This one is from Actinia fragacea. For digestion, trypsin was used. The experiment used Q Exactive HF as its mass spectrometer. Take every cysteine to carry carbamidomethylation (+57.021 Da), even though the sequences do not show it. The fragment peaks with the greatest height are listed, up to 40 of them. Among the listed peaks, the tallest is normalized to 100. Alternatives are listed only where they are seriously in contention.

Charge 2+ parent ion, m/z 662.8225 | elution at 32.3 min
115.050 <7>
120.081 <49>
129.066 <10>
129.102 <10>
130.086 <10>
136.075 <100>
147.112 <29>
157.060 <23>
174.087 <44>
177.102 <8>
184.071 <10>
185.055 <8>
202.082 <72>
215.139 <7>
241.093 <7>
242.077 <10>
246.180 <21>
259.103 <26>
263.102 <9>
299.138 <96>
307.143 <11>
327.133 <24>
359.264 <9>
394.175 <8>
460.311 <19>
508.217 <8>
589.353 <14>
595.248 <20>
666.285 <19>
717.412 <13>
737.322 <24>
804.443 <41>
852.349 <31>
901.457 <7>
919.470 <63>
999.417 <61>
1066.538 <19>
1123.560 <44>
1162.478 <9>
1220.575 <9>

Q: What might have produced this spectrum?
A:
#1 NSGFDSQETIVK	very high

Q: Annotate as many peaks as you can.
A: 147.112 [y1]; 246.180 [y2]; 359.264 [y3]; 460.311 [y4]; 589.353 [y5]; 717.412 [y6]; 804.443 [y7]; 919.470 [y8]; 1066.538 [y9]; 1123.560 [y10]; 202.082 [b2]; 259.103 [b3]; 129.102 [y1-H2O]; 130.086 [y1-NH3]; 901.457 [y8-H2O]; 184.071 [b2-H2O]; 185.055 [b2-NH3]; 241.093 [b3-H2O]; 242.077 [b3-NH3]; 174.087 [a2]; 215.139 [TI internal]; 263.102 [FD internal]; 120.081 [F immonium]
Probably mixed in: YYFDAASNSCK [z=2] - 307.143 [y2]; 327.133 [b2]; 394.175 [y3]; 508.217 [y4]; 595.248 [y5]; 666.285 [y6]; 737.322 [y7]; 852.349 [y8]; 999.417 [y9]; 1162.478 [y10]